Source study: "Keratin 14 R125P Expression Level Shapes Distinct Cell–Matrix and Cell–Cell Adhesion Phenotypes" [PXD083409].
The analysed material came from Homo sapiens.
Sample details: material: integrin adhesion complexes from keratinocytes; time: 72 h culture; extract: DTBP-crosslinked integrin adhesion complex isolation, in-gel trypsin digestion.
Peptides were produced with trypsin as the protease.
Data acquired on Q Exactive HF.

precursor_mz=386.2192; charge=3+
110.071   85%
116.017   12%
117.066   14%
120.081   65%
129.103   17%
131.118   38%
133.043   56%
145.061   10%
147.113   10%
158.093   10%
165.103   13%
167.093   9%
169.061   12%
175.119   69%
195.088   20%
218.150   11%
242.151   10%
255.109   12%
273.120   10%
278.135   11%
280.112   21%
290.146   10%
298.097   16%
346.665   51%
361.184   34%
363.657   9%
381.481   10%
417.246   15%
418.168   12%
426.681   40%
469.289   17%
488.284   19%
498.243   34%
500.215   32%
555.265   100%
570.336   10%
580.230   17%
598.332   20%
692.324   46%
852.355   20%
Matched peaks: y1-H2O 129.103; y1 147.113; y2 218.150; y4 417.246; b4 469.289; y5 488.284; a5 570.336; b5 598.332
Peptide: ARLQEAAAQAK
Confidence in the match: 0.90
Modifications: none
Formula: C48H85N17O16
Share of listed intensity explained: 11%
Cleavages seen: 6 of 10
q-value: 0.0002
Protein: Laminin subunit alpha-3 (LAMA3, Q16787)
Location: 2040-2050
Neutral mass: 1155.636 Da
Residues the ladder does not order: A1-Q4, A8-Q9